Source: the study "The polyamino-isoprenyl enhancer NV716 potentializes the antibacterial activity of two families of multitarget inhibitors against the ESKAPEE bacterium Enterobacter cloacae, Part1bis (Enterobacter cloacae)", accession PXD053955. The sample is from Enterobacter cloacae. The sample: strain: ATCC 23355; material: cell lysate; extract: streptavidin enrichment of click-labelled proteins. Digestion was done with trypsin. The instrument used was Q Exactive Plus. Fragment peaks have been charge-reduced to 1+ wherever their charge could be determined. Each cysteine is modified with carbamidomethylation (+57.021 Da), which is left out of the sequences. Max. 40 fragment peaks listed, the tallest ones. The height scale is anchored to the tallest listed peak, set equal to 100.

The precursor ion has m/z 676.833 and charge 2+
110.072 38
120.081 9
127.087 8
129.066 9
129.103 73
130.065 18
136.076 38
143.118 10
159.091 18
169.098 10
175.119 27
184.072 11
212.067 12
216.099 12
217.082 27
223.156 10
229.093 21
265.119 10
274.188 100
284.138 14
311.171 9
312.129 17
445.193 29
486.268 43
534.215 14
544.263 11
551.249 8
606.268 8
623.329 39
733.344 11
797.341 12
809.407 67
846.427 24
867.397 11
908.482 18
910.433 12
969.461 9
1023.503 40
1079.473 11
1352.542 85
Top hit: TDIDVWHPDVR - firm
Modifications: none
Theoretical neutral mass: 1351.6521 Da
Residues the ladder does not order: T1-D2, P8-D9
Matched peaks:
110.072 38 imm. H
120.081 9 ?
127.087 8 ?
129.066 9 ?
129.103 73 ?
130.065 18 ?
136.076 38 ?
143.118 10 ?
159.091 18 imm. W
169.098 10 ?
175.119 27 y_1
184.072 11 ?
212.067 12 ?
216.099 12 ?
217.082 27 b_2
223.156 10 ?
229.093 21 ?
265.119 10 ?
274.188 100 y_2
284.138 14 ?
311.171 9 ?
312.129 17 ?
445.193 29 b_4
486.268 43 y_4
534.215 14 ?
544.263 11 b_5
551.249 8 ?
606.268 8 ?
623.329 39 y_5
733.344 11 ?
797.341 12 ?
809.407 67 y_6
846.427 24 ?
867.397 11 b_7
908.482 18 y_7
910.433 12 ?
969.461 9 ?
1023.503 40 y_8
1079.473 11 b_9
1352.542 85 ?